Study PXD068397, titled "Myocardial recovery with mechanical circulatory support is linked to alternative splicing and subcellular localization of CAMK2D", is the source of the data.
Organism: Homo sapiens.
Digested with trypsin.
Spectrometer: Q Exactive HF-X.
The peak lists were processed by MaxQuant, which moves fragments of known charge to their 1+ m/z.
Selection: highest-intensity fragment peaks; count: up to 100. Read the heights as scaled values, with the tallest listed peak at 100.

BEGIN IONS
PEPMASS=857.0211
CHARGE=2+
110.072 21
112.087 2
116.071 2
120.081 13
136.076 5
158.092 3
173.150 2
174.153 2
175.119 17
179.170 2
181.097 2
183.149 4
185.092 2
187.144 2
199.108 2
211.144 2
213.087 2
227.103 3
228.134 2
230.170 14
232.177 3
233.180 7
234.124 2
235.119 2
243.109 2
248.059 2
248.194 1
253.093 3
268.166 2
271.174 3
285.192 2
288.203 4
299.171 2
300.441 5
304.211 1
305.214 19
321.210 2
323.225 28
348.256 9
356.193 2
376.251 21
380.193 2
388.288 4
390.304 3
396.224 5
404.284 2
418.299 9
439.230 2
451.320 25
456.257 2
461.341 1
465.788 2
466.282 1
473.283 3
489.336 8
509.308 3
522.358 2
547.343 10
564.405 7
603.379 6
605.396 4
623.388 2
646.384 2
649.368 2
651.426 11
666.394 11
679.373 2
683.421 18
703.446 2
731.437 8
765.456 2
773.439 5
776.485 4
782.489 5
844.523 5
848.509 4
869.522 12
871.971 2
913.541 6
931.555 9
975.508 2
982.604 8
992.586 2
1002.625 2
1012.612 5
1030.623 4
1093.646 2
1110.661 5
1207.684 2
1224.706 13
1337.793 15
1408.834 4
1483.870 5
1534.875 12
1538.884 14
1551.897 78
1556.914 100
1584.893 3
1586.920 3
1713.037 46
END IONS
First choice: (+304.21)-ALNQLSVPLGQLR - firm, 99%
Modified residues: a TMTpro tag on the N-terminus
Elemental formula: C70[13C]7H134N20[15N]2O21
Bonds covered: 10 of 12
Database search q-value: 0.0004
Protein match: Conserved oligomeric Golgi complex subunit 2 (COG2, Q14746)
Location: 84-96
Precursor neutral mass: 1712.028 Da
Matched peaks: 112.09 = immonium R-NH3, 158.09 = y1-NH3, 175.12 = y1, 268.17 = int. PLG, 271.17 = y2-NH3, 288.20 = y2, 299.17 = int. LGQ, 305.21 = intact tag, 348.26 = a1, 356.19 = int. LNQ, 376.25 = b1, 396.22 = int. PLGQ, 456.26 = y4-NH3, 461.34 = a2, 473.28 = y4, 489.34 = b2, 509.31 = int. PLGQL, 603.38 = b3, 666.39 = y6-NH3, 683.42 = y6, 703.45 = a4, 731.44 = b4, 765.46 = y7-NH3, 782.49 = y7, 844.52 = b5, 848.51 = precursor-NH3^2, 869.52 = y8, 913.54 = b6-H2O, 931.56 = b6, 982.60 = y9, 1002.63 = a7, 1012.61 = b7-H2O, 1030.62 = b7, 1093.65 = y10-NH3, 1110.66 = y10, 1207.68 = y11-NH3, 1224.71 = y11, 1337.79 = y12, 1713.04 = precursor